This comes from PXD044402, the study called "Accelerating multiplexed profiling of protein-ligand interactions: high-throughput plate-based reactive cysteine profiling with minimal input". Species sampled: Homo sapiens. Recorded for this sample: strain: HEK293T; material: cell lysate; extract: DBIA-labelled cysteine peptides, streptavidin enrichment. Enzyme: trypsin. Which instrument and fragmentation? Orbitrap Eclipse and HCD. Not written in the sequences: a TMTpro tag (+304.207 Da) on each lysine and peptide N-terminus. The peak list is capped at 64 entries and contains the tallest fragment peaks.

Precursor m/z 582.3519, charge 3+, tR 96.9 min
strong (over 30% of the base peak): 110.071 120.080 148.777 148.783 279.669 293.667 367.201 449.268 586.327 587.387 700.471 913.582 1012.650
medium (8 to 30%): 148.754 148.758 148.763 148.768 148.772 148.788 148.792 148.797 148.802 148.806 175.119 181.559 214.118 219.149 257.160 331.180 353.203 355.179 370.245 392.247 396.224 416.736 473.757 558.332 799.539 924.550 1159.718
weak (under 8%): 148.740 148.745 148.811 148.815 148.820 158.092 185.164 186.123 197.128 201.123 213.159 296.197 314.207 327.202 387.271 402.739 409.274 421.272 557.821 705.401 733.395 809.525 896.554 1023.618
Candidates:
#1 SGHFVNVLSILVR (firm)
Chemical formula: C74[13C]7H134N20[15N]2O20
Matched intensity: 66%
From protein: E1A-binding protein p400 (EP400, Q96L91)
Organism: Homo sapiens
Neutral mass: 1744.034 Da
Peak assignments:
- immonium H, 110.071
- immonium F, 120.080
- y1-NH3+, 158.092
- y1+, 175.119
- int. VL-CO, 185.164
- int. VN-CO, 186.123
- int. LS, 201.123
- int. VL, 213.159
- int. VN, 214.118
- y2-NH3+, 257.160
- b3++, 293.667
- int. LSI-H2O, 296.197
- int. LSI, 314.207
- int. NVL, 327.202
- b4++, 367.201
- y3-NH3+, 370.245
- y3+, 387.271
- b1+, 392.247
- b5++, 416.736
- a2+, 421.272
- b2+, 449.268
- b6++, 473.757
- a3+, 558.332
- b3+, 586.327
- y5+, 587.387
- y6+, 700.471
- a4+, 705.401
- b4+, 733.395
- y7+, 799.539
- y8-NH3+, 896.554
- y8+, 913.582
- y9+, 1012.650
- y10+, 1159.718